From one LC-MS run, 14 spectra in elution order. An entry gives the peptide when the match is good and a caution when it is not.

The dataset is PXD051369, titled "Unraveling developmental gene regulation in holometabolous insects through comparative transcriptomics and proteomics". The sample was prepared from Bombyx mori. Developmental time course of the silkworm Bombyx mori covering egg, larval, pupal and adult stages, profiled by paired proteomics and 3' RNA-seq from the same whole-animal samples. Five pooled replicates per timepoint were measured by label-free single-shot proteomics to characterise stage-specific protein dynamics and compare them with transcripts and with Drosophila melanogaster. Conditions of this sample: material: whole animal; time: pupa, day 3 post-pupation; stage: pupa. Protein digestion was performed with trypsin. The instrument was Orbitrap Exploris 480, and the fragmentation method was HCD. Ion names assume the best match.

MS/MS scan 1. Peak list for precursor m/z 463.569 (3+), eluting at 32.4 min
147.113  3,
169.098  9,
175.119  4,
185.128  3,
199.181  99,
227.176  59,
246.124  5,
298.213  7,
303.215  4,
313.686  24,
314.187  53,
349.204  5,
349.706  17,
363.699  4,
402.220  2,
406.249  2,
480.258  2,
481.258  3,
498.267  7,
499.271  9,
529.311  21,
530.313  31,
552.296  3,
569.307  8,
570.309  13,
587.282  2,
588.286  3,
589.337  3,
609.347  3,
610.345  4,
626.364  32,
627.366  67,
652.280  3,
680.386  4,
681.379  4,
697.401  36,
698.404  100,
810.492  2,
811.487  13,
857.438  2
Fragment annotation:
m/z 147.11: y1 +K
m/z 857.44: y7
Candidate peptides: {"ITSTETTEIEHK": 0.60, "something else": 0.40}

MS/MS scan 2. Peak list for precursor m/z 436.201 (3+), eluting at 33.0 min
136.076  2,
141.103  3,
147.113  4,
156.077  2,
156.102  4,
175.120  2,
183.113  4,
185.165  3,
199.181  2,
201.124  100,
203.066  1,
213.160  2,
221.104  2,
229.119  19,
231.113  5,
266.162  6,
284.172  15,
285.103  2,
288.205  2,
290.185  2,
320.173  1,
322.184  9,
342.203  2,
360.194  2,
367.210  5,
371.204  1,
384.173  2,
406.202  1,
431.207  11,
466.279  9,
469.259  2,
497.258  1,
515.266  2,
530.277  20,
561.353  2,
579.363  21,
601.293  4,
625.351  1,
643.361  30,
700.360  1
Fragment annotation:
m/z 147.11: y1 +K
m/z 284.17: y2 +H
m/z 371.20: y3 +S
m/z 601.29: y5 +TE
m/z 700.36: y6 +V
m/z 266.16: y2-H2O
m/z 406.20: y7-NH3²⁺
Candidate peptides: {"EFSDQVTESHK": 0.90}
Mods: none; Molecular formula: C55H83N15O22; Monoisotopic mass: 1305.5837 Da; Intensity explained: 11%

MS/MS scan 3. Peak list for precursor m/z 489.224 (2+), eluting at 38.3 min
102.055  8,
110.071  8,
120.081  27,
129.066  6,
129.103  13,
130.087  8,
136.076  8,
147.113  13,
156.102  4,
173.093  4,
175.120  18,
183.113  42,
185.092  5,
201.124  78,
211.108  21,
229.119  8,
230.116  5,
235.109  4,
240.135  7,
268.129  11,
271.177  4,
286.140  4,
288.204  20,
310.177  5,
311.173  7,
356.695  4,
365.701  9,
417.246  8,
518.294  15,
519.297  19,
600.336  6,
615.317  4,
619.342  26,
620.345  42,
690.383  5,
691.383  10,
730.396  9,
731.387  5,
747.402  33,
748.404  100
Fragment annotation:
m/z 147.11: y1 +K
m/z 310.18: y2 +Y
m/z 615.32: y5 +SFA
m/z 129.10: y1-H2O
m/z 130.09: y1-NH3
m/z 120.08: Imm-F
m/z 136.08: Imm-Y
Candidate peptides: {"NTM[+15.9949]SFAYK": 0.90}
Mods: oxidation on M3; Molecular formula: C43H64N10O14S; Monoisotopic mass: 976.4324 Da; Intensity explained: 12%
Likely also present: EVGATTELR [z=2] - y1 175.12, b2 229.12, b3 286.14, y2 288.20, y3 417.25, y4 518.29, y5 619.34, y6 690.38, y7 747.40

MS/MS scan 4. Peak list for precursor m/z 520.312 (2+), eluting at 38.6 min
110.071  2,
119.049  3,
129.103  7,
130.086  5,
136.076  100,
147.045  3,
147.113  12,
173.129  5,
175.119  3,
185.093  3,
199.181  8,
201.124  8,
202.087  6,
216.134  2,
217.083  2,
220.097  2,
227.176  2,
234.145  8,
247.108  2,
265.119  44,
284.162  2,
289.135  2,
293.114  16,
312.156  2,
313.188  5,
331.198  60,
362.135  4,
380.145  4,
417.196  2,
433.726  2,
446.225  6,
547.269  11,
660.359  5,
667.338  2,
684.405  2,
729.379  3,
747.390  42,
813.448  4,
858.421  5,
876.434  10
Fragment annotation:
m/z 147.11: y1 +K
m/z 684.41: y6
m/z 813.45: y7 +E
m/z 227.18: b2 +LI
m/z 129.10: y1-H2O
m/z 130.09: y1-NH3
m/z 199.18: a2
m/z 110.07: Imm-H
Candidate peptides: {"LIEHSTLVK": 0.90}
Mods: none; Molecular formula: C47H82N12O14; Monoisotopic mass: 1038.6073 Da; Intensity explained: 10%

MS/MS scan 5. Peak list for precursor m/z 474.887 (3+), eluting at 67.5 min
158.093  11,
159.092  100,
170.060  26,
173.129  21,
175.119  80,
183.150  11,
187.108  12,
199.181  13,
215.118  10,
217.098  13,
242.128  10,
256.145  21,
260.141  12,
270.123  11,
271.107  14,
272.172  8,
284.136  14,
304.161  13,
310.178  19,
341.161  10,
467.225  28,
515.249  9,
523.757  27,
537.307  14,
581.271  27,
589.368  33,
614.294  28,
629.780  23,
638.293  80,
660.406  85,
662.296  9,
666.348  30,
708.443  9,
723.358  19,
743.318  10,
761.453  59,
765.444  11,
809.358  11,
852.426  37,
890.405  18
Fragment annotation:
m/z 175.12: y1 +R
m/z 304.16: y2 +E
m/z 467.23: y3 +Y
m/z 614.29: y4 +F
m/z 890.41: y6 +FE
m/z 523.76: y7²⁺ +R
m/z 581.27: y8²⁺ +D
m/z 638.29: y9²⁺ +N
m/z 809.36: b6
m/z 158.09: y1-NH3
m/z 629.78: y9-NH3²⁺
Candidate peptides: {"FNDRFEFYER": 0.99}
Mods: none; Molecular formula: C66H87N17O19; Monoisotopic mass: 1421.6364 Da; Intensity explained: 35%

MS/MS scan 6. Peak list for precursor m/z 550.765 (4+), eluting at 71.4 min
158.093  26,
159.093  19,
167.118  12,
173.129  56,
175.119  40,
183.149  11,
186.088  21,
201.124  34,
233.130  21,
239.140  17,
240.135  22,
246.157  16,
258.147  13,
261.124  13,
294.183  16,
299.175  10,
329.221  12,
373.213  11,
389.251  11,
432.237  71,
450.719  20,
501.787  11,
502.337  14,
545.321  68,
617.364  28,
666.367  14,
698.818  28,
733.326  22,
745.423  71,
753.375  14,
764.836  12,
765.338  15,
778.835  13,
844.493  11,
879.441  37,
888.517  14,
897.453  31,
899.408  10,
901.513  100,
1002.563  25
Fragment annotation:
m/z 175.12: y1 +R
m/z 246.16: y2 +A
m/z 432.24: y3 +W
m/z 545.32: y4 +I
m/z 186.09: b2 +NA
m/z 299.18: b3 +I
m/z 698.82: b12²⁺
m/z 778.84: b13²⁺ +C[+57.0215]
m/z 158.09: a2
m/z 159.09: Imm-W
Candidate peptides: {"NAINERPHSFDDC[+57.0215]VIWAR": 0.90}
Mods: carbamidomethylation on C13; Molecular formula: C95H142N30O29S; Monoisotopic mass: 2199.0280 Da; Intensity explained: 31%
Likely also present: VTGVQDILTR [z=2] - b2 201.12, b3 258.15, y3 389.25, y4 502.34, y5 617.36, y6 745.42, y7 844.49, y8 901.51, y9 1002.56

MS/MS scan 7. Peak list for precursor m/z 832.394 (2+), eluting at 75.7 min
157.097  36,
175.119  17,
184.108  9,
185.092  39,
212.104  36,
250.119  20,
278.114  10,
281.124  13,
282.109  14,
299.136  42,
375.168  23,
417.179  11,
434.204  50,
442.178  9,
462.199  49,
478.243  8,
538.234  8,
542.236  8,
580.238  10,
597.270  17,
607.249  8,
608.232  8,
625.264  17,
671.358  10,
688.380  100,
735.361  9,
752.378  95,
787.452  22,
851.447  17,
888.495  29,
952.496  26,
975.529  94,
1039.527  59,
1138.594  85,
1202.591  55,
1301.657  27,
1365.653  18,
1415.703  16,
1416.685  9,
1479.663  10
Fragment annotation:
m/z 175.12: y1 +R
m/z 542.24: y4 +GYM[+15.9949]
m/z 752.38: y6 +PL
m/z 851.45: y7 +V
m/z 952.50: y8 +T
m/z 1039.53: y9 +S
m/z 1202.59: y10 +Y
m/z 1365.65: y11 +Y
m/z 185.09: b2 +SP
m/z 299.14: b3 +N
m/z 462.20: b4 +Y
m/z 625.26: b5 +Y
m/z 478.24: y4-CH4SO
m/z 688.38: y6-CH4SO
m/z 787.45: y7-CH4SO
m/z 888.50: y8-CH4SO
m/z 975.53: y9-CH4SO
m/z 1138.59: y10-CH4SO
m/z 1301.66: y11-CH4SO
m/z 1415.70: y12-CH4SO
m/z 281.12: b3-H2O
m/z 282.11: b3-NH3
m/z 607.25: b5-H2O
m/z 608.23: b5-NH3
m/z 157.10: a2
m/z 434.20: a4
m/z 597.27: a5
m/z 184.11: int. PN-CO
m/z 212.10: int. PN
m/z 250.12: int. NY-CO
m/z 278.11: int. NY
m/z 375.17: int. PNY
m/z 538.23: int. PNYY
Candidate peptides: {"SPNYYSTVPLGYM[+15.9949]R": 0.99}
Mods: oxidation on M13; Molecular formula: C75H110N18O23S; Monoisotopic mass: 1662.7712 Da; Intensity explained: 94%

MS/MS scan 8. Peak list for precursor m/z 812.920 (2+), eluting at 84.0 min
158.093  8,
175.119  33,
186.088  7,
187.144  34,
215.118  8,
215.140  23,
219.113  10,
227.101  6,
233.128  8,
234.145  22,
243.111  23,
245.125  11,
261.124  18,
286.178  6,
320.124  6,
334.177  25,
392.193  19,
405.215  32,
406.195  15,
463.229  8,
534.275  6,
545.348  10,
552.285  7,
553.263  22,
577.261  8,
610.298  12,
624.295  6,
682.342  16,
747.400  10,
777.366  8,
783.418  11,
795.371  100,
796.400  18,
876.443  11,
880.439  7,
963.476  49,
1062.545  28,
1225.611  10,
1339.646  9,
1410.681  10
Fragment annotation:
m/z 175.12: y1 +R
m/z 545.35: y5
m/z 747.40: y7 +SD
m/z 876.44: y8 +E
m/z 963.48: y9 +S
m/z 1062.55: y10 +V
m/z 1225.61: y11 +Y
m/z 1339.65: y12 +N
m/z 1410.68: y13 +A
m/z 215.14: b2 +TL
m/z 286.18: b3 +A
m/z 158.09: y1-NH3
m/z 215.12: y2-NH3
m/z 187.14: a2
Candidate peptides: {"TLANYVSESDLSIGR": 0.90}
Mods: none; Molecular formula: C69H113N19O26; Monoisotopic mass: 1623.8104 Da; Intensity explained: 37%

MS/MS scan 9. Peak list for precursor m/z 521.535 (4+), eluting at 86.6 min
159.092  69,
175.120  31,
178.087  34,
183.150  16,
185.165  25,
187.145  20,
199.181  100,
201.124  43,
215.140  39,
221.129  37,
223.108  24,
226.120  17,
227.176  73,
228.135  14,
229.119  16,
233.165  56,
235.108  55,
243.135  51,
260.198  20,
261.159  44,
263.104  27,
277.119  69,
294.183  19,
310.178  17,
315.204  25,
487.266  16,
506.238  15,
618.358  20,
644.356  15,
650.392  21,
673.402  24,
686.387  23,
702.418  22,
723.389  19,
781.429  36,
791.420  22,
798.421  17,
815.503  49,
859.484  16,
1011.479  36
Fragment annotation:
m/z 294.18: y2 +FK
m/z 1011.48: y8
m/z 506.24: y8²⁺
m/z 261.16: b2 +FL
m/z 233.17: a2
Candidate peptides: {"FLEVVKDKLPQEYEAFK": 0.60, "something else": 0.40}

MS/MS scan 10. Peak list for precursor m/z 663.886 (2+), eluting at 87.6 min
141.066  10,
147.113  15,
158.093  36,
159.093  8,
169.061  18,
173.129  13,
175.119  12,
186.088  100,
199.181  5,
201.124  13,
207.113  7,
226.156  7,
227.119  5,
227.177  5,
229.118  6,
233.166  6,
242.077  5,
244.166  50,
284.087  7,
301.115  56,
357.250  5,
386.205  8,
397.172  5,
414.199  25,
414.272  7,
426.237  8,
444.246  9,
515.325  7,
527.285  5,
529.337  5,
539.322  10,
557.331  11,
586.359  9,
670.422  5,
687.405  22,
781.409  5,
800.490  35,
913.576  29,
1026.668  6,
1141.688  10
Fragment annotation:
m/z 147.11: y1 +K
m/z 244.17: y2 +P
m/z 357.25: y3 +L
m/z 414.27: y4 +G
m/z 515.33: y5 +T
m/z 586.36: y6 +A
m/z 687.41: y7 +T
m/z 800.49: y8 +I
m/z 913.58: y9 +I
m/z 1026.67: y10 +I
m/z 1141.69: y11 +D
m/z 186.09: b2 +NA
m/z 301.12: b3 +D
m/z 414.20: b4 +I
m/z 527.29: b5 +I
m/z 226.16: y2-H2O
m/z 169.06: b2-NH3
m/z 284.09: b3-NH3
m/z 397.17: b4-NH3
m/z 158.09: a2
m/z 386.21: a4
m/z 199.18: int. II-CO
m/z 201.12: int. DI-CO
m/z 227.18: int. II
m/z 229.12: int. DI
Candidate peptides: {"NADIIITATGLPK": 0.99}
Mods: none; Molecular formula: C59H103N15O19; Monoisotopic mass: 1325.7555 Da; Intensity explained: 81%

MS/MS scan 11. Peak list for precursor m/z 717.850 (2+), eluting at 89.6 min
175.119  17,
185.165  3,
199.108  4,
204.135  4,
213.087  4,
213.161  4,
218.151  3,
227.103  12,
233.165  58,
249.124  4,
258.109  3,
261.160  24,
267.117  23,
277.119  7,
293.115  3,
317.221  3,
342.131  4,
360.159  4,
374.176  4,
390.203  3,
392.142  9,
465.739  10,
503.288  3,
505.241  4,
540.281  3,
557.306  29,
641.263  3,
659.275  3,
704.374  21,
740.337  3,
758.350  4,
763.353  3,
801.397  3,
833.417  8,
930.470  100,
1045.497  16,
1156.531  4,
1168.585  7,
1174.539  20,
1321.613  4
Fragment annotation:
m/z 175.12: y1 +R
m/z 557.31: y5
m/z 704.37: y6 +F
m/z 833.42: y7 +E
m/z 930.47: y8 +P
m/z 465.74: y8²⁺
m/z 1045.50: y9 +D
m/z 1174.54: y10 +E
m/z 1321.61: y11 +F
m/z 261.16: b2 +LF
m/z 390.20: b3 +E
m/z 540.28: y5-NH3
m/z 1156.53: y10-H2O
m/z 233.17: a2
m/z 199.11: int. PE-CO
m/z 213.09: int. DP
m/z 227.10: int. PE
m/z 249.12: int. FE-CO
m/z 277.12: int. FE
m/z 342.13: int. EDP
Candidate peptides: {"LFEDPEFPAVDR": 0.99}
Mods: none; Molecular formula: C66H95N15O21; Monoisotopic mass: 1433.6827 Da; Intensity explained: 79%
Likely also present: HFDTASVYETEQEIGEAVK [z=3] - y3 317.22, y5 503.29, b6 659.28, b7 758.35

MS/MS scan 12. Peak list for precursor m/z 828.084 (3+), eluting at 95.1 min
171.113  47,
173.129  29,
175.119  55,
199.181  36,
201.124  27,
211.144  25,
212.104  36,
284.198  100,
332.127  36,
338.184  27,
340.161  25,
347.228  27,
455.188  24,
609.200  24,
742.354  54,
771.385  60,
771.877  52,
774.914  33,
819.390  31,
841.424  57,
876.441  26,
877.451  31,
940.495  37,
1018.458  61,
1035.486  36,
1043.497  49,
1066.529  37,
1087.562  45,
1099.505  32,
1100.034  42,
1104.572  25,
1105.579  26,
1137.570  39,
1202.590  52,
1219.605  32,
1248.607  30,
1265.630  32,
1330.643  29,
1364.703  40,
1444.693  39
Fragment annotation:
m/z 347.23: y3 +SLK
m/z 1066.53: y10
m/z 1137.57: y11 +A
m/z 1265.63: y12 +Q
m/z 1364.70: y13 +V
m/z 774.91: y15²⁺ +AL
m/z 1043.50: y19²⁺
m/z 1100.03: y20²⁺ +L
m/z 771.39: y21³⁺ +L
m/z 171.11: b2 +LG
m/z 284.20: b3 +L
m/z 1248.61: y12-NH3
m/z 340.16: int. THT
Candidate peptides: {"LGLLDDC[+57.0215]FALVQAGHTHTADSLK": 0.90}
Mods: carbamidomethylation on C7; Molecular formula: C108H172N30O35S; Monoisotopic mass: 2481.2322 Da; Intensity explained: 36%
Likely also present: IPNQDFVVFQEYR [z=2] - y1 175.12, b2 211.14, y2 338.18, y5 742.35, y6 841.42, y7 940.50, y8 1087.56, y9 1202.59, y10 1330.64, y11 1444.69

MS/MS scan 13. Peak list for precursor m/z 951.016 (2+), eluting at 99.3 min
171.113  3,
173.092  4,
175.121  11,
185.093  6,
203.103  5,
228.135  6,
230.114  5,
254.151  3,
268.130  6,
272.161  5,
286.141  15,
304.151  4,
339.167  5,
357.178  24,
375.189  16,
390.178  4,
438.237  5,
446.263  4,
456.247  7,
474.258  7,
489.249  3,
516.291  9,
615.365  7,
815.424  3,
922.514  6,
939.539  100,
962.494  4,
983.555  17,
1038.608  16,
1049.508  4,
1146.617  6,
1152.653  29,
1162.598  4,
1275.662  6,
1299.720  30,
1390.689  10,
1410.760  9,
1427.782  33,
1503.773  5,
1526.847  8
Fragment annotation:
m/z 175.12: y1 +R
m/z 516.29: y4 +NQV
m/z 615.37: y5 +V
m/z 939.54: y8 +PNI
m/z 1038.61: y9 +V
m/z 1152.65: y10 +N
m/z 1299.72: y11 +F
m/z 1427.78: y12 +Q
m/z 1526.85: y13 +V
m/z 203.10: b2 +TT
m/z 304.15: b3 +T
m/z 375.19: b4 +A
m/z 474.26: b5 +V
m/z 962.49: b9
m/z 922.51: y8-NH3
m/z 1410.76: y12-NH3
m/z 185.09: b2-H2O
m/z 286.14: b3-H2O
m/z 357.18: b4-H2O
m/z 456.25: b5-H2O
m/z 446.26: a5
m/z 171.11: int. AV
m/z 173.09: int. TA
m/z 228.14: int. VQ
m/z 254.15: int. TAV-H2O
m/z 272.16: int. TAV
m/z 390.18: int. QFN
m/z 489.25: int. VQFN
Candidate peptides: {"TTTAVQFNVPNIVNQVR": 0.99}
Mods: none; Molecular formula: C83H137N25O26; Monoisotopic mass: 1900.0167 Da; Intensity explained: 83%

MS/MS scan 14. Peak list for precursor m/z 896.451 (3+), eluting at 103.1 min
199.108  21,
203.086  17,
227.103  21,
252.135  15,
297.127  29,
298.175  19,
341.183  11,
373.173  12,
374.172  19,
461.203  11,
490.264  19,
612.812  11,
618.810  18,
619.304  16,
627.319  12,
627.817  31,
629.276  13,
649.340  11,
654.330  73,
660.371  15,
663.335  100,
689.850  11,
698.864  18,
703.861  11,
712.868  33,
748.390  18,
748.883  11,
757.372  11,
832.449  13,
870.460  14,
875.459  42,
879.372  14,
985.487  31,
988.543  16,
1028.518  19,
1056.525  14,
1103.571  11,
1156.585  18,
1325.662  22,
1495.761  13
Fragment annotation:
m/z 490.26: y5
m/z 660.37: y7 +AV
m/z 875.46: y9 +SQ
m/z 988.54: y10 +I
m/z 1103.57: y11 +D
m/z 373.17: b4
m/z 1028.52: b10
m/z 1156.59: b11 +Q
Candidate peptides: {"SAVDIAKDIDQISNNDISQAVSNAAK": 0.90}
Mods: none; Molecular formula: C111H187N33O44; Monoisotopic mass: 2686.3410 Da; Intensity explained: 18%